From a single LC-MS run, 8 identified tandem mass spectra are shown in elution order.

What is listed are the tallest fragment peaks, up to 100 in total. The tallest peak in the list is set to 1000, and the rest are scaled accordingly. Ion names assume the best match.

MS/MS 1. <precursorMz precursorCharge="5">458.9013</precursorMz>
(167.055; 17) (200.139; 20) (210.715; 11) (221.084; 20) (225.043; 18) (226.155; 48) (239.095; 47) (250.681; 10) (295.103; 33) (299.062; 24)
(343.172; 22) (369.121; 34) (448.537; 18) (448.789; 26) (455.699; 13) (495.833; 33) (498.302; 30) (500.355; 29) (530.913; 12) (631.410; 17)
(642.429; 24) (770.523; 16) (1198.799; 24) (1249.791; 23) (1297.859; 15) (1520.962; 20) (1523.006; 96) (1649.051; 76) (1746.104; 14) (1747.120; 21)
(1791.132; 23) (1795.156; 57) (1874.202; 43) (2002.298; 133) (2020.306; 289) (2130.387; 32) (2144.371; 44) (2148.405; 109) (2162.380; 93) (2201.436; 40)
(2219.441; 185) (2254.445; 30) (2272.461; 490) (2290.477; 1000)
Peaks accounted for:
- 500.355: y4+
- 250.681: y4++
- 642.429: y6+ +AA
- 770.523: y7+ +K
- 1198.799: y11+
- 1297.859: y12+ +V
- 1523.006: y14+ +PK
- 1795.156: y17+ +SGK
- 2020.306: y19+ +PK
- 2148.405: y20+ +K
- 2219.441: y21+ +A
- 1520.962: b15+
- 1649.051: b16+ +K
- 1791.132: b18+ +AA
- 2144.371: b21+ +PKK
- 2002.298: y19-H2O+
- 2130.387: y20-H2O+
- 2201.436: y21-H2O+
- 2290.477: parent+
- 498.302: int PKSGK
Possible peptides:
* AAKPKSGKPKVTKAKKAAPKKK, probability 99%
Share of listed intensity explained: 67% | From protein: Histone H1.3 (H1-3, P16402)

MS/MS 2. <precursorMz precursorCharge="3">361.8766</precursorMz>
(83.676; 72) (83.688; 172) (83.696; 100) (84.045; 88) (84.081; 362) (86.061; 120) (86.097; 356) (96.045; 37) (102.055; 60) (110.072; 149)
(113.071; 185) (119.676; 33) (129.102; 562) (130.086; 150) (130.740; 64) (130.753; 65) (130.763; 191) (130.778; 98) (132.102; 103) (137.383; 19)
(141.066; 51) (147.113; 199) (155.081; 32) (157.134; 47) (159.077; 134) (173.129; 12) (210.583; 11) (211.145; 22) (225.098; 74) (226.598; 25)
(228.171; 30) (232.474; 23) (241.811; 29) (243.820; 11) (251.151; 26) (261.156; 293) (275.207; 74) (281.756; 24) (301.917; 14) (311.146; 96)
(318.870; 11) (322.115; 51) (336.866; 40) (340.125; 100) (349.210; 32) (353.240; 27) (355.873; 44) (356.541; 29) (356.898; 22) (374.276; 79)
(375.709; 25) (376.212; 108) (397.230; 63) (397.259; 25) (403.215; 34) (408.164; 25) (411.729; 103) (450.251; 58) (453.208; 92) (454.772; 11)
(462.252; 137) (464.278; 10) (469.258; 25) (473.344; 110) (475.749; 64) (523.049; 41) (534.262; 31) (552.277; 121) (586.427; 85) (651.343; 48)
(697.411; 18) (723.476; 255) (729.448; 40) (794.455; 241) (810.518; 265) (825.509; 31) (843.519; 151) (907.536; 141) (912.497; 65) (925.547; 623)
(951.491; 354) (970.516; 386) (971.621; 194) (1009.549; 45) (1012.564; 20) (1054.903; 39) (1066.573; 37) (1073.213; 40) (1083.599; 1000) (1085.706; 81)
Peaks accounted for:
- 147.113: y1+ +K
- 275.207: y2+ +K
- 374.276: y3+ +V
- 473.344: y4+ +V
- 586.427: y5+ +L
- 810.518: y7+ +SH
- 925.547: y8+ +D
- 159.077: b2+ +GT
- 469.258: b9++
- 129.102: y1-H2O+
- 130.086: y1-NH3+
- 907.536: y8-H2O+
- 141.066: b2-H2O+
- 355.873: parent-H2O+++
- 322.115: int DSH-H2O
- 340.125: int DSH
- 453.208: int DSHL
- 84.081: imm. K-NH3
- 86.097: imm. L/I
- 110.072: imm. H
Possible peptides:
* GTDSHLVVKK, probability 99%
Share of listed intensity explained: 37% | From protein: Arf-GAP with Rho-GAP domain, ANK repeat and PH domain-containing protein 1 (ARAP1, Q96P48)

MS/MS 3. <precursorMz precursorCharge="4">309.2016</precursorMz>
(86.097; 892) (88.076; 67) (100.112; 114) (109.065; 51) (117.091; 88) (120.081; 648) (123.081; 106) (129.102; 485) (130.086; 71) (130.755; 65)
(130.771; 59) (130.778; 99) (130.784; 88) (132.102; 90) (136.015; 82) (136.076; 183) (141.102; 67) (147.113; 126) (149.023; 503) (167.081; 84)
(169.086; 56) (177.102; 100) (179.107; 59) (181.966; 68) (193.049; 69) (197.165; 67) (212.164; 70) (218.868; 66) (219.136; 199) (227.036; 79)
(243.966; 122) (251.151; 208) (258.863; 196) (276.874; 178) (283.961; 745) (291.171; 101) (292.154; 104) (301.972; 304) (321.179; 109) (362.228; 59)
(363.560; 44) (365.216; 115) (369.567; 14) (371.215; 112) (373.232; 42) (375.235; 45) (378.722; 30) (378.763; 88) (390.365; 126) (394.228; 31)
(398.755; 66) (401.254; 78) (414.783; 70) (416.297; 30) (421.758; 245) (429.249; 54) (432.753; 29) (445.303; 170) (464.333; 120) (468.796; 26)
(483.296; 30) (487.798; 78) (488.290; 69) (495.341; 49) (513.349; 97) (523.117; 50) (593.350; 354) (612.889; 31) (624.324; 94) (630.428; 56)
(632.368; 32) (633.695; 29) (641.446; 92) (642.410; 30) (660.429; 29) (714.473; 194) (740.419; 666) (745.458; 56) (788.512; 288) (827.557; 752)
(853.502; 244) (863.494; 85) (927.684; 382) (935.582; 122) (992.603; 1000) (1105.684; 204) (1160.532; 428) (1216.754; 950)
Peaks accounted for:
- 147.113: y1+ +K
- 513.349: y4+ +RPL
- 641.446: y5+ +K
- 788.512: y6+ +F
- 935.582: y7+ +F
- 992.603: y8+ +G
- 1105.684: y9+ +I
- 487.798: b8++
- 129.102: y1-H2O+
- 130.086: y1-NH3+
- 495.341: y4-H2O+
- 488.290: y8-NH3++
- 141.102: b3-H2O++
- 429.249: b4-NH3+
- 86.097: imm. L/I
- 120.081: imm. F
Possible peptides:
* KIGFFKRPLK, probability 99%
Share of listed intensity explained: 29% | From protein: Integrin alpha-1 (ITGA1, P56199)

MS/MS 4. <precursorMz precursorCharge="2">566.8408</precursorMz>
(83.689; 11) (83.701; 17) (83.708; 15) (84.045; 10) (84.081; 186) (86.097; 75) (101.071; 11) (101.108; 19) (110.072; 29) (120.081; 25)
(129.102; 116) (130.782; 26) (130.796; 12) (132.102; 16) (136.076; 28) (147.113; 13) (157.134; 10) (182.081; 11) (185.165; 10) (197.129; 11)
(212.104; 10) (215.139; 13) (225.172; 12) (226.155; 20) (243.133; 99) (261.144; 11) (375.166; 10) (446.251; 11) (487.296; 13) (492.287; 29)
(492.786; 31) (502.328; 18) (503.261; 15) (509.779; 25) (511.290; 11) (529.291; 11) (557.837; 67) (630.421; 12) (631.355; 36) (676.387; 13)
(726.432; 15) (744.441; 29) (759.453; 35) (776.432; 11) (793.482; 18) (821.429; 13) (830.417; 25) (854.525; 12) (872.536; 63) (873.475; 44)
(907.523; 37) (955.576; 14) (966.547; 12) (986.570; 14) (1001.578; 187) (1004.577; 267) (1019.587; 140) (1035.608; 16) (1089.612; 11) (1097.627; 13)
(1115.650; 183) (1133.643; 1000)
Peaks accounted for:
- 132.102: y1+ +L
- 261.144: y2+ +E
- 502.328: y4+ +KL
- 630.421: y5+ +K
- 793.482: y6+ +Y
- 907.523: y7+ +N
- 1004.577: y8+ +P
- 226.155: b2+ +KP
- 503.261: b4+ +NY
- 631.355: b5+ +K
- 759.453: b6+ +K
- 872.536: b7+ +L
- 1001.578: b8+ +E
- 243.133: y2-H2O+
- 986.570: y8-H2O+
- 854.525: b7-H2O+
- 492.287: b8-H2O++
- 492.786: b8-NH3++
- 101.108: a1+
- 557.837: parent-H2O++
- 375.166: int PNY
- 744.441: int PNYKKL
- 84.045: imm. E-H2O
- 84.081: imm. K-NH3
- 86.097: imm. L/I
- 136.076: imm. Y
Possible peptides:
* KPNYKKLEL, probability 99%
Share of listed intensity explained: 41% | From protein: Kinesin-like protein KIF2A (KIF2A, O00139)

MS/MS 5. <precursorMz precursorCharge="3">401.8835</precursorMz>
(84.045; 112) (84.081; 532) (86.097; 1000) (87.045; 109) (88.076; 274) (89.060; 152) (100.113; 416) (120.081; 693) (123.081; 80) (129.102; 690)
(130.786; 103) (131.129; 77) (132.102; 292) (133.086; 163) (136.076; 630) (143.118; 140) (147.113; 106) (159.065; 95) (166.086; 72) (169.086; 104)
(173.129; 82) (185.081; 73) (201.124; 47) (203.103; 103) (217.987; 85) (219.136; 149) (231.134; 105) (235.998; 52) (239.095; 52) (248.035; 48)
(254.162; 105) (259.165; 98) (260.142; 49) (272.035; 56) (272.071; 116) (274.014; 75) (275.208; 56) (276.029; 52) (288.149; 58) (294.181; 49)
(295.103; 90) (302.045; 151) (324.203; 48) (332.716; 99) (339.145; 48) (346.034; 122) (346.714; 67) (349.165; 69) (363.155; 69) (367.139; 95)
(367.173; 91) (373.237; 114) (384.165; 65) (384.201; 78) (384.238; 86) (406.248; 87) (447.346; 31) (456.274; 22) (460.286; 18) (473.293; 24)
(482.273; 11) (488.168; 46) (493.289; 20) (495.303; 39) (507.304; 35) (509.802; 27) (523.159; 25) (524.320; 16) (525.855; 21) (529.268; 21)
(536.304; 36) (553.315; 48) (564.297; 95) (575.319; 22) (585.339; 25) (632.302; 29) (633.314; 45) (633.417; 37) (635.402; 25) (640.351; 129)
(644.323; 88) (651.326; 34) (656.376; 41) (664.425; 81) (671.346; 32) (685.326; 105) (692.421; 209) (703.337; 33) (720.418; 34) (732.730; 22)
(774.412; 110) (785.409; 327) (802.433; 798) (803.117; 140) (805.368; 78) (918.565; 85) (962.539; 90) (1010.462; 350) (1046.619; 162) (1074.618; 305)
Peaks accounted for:
- 147.113: y1+ +K
- 275.208: y2+ +K
- 406.248: y3+ +M
- 553.315: y4+ +F
- 640.351: y5+ +S
- 288.149: b2+ +RM
- 201.124: b3++ +L
- 564.297: b4+ +Y
- 651.326: b5+ +S
- 529.268: b8++ +FMK
- 129.102: y1-H2O+
- 785.409: y6-H2O+
- 384.201: b3-NH3+
- 633.314: b5-H2O+
- 373.237: a3+
- 536.304: a4+
- 84.081: imm. K-NH3
- 86.097: imm. L/I
- 120.081: imm. F
- 136.076: imm. Y
Possible peptides:
* RMLYSFMKK, probability 99%
Share of listed intensity explained: 38% | From protein: Ceramide synthase 4 (CERS4, Q9HA82)

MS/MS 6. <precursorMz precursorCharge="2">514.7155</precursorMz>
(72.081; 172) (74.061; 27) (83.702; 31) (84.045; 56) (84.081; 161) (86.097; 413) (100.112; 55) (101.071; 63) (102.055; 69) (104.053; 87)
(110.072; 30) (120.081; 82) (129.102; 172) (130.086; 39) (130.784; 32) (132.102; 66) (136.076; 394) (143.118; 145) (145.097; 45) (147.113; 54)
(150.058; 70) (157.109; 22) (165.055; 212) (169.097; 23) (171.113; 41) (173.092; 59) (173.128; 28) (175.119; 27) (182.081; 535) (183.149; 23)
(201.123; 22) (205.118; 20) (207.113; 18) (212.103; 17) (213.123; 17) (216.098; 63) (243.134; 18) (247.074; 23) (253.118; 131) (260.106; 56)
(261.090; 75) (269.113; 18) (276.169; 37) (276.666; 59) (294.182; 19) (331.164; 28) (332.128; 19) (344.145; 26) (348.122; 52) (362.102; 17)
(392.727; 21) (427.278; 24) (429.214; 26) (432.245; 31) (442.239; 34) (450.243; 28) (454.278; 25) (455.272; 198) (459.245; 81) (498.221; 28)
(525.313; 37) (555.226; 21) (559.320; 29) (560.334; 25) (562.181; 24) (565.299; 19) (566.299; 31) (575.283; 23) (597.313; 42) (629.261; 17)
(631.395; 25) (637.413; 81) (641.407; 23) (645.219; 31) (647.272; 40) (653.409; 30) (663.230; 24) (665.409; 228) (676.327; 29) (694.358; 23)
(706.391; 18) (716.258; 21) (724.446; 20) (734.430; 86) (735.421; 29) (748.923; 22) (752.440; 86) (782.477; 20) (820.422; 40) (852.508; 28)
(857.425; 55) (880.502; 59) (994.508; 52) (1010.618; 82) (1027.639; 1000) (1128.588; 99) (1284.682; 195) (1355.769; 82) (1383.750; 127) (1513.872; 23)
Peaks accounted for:
- 182.081: y1+ +Y
- 253.118: y2+ +A
- 173.092: b2+ +TA
- 647.272: b6+
- 498.221: b5-H2O+
- 629.261: b6-H2O+
- 74.061: a1+
- 145.097: a2+
- 332.128: int MEA
- 344.145: int IDD
- 362.102: int DDM
- 84.045: imm. E-H2O
- 86.097: imm. L/I
- 102.055: imm. E
- 104.053: imm. M
- 136.076: imm. Y
Possible peptides:
* TAIDDMEAY, probability 99%
Share of listed intensity explained: 26% | From protein: Deoxynucleoside triphosphate triphosphohydrolase SAMHD1 (SAMHD1, Q9Y3Z3)

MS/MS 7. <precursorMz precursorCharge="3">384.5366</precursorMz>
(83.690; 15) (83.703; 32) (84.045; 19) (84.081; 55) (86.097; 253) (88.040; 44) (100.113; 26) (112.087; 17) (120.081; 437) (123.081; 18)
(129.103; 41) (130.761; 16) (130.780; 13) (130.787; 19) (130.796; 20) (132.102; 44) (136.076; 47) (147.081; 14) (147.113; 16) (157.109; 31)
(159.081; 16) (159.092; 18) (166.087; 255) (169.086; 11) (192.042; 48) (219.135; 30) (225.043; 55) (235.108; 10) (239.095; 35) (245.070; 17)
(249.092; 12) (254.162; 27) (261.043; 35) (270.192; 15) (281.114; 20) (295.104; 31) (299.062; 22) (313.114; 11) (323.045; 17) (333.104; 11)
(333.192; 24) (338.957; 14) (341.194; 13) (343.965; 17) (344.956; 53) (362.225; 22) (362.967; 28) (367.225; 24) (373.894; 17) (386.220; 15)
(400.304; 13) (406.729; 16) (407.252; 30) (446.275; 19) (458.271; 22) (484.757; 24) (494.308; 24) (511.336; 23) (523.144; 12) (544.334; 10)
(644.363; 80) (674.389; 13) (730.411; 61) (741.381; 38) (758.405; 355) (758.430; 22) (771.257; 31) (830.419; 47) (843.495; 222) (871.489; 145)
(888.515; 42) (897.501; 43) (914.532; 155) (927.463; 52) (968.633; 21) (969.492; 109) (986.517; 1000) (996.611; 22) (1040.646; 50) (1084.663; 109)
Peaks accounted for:
- 166.087: y1+ +F
- 281.114: y2+ +D
- 254.162: b2+ +RP
- 341.194: b3+ +S
- 644.363: b5+ +FR
- 758.405: b6+ +N
- 871.489: b7+ +L
- 986.517: b8+ +D
- 741.381: b6-NH3+
- 969.492: b8-NH3+
- 484.757: b8-H2O++
- 730.411: a6+
- 843.495: a7+
- 235.108: int SF
- 86.097: imm. L/I
- 88.040: imm. D
- 112.087: imm. R-NH3
- 120.081: imm. F
Possible peptides:
* RPSFRNLDF, probability 99%
Share of listed intensity explained: 63% | From protein: Nonsense-mediated mRNA decay factor SMG7 (SMG7, Q92540)

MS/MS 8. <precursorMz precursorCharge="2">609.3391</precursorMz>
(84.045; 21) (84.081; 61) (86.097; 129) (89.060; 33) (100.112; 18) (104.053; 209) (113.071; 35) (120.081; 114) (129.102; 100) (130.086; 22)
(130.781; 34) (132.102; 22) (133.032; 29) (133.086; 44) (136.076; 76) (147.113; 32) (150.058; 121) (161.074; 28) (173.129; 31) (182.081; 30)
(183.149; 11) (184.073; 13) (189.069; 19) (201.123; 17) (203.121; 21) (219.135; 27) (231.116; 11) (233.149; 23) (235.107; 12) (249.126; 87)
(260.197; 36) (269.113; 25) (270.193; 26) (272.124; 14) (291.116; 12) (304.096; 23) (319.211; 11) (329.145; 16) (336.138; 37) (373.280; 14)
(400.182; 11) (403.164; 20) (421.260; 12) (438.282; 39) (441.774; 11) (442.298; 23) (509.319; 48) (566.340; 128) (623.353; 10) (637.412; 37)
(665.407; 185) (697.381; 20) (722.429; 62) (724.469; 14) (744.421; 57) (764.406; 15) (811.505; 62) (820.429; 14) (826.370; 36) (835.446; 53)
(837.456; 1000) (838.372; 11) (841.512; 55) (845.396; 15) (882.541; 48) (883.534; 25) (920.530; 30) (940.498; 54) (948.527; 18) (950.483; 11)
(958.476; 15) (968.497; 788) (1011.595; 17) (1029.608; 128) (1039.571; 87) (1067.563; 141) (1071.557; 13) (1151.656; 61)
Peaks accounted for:
- 147.113: y1+ +K
- 260.197: y2+ +L
- 373.280: y3+ +I
- 724.469: y6+ +THL
- 811.505: y7+ +S
- 882.541: y8+ +A
- 441.774: y8++
- 1029.608: y9+ +F
- 189.069: b2+ +GM
- 336.138: b3+ +F
- 845.396: b8+
- 958.476: b9+ +I
- 1071.557: b10+ +L
- 129.102: y1-H2O+
- 130.086: y1-NH3+
- 1011.595: y9-H2O+
- 161.074: a2+
- 84.081: imm. K-NH3
- 86.097: imm. L/I
- 104.053: imm. M
- 120.081: imm. F
Possible peptides:
* GMFASTHLILK, probability 99%
Share of listed intensity explained: 22% | From protein: DNA topoisomerase 2-binding protein 1 (TOPBP1, Q92547)
Likely interfering peptide: RLPAAGVGDMVM [z=2] - y1+ 150.058, y2+ 249.126, b2+ 270.193, b4+ 438.282, b5+ 509.319, b6+ 566.340, b7+ 665.407, b8+ 722.429, b9+ 837.456, b10+ 968.497, b11+ 1067.563

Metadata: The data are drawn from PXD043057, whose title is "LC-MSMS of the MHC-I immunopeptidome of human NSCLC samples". The sample is from Homo sapiens. Experimental condition: material: lung tumor tissue; clinical group: non-small cell lung carcinoma; extract: MHC class I immunoprecipitation (W6/32), eluted peptides. These peptides were analyzed without prior protease digestion. Instrument for these spectra: orbitrap.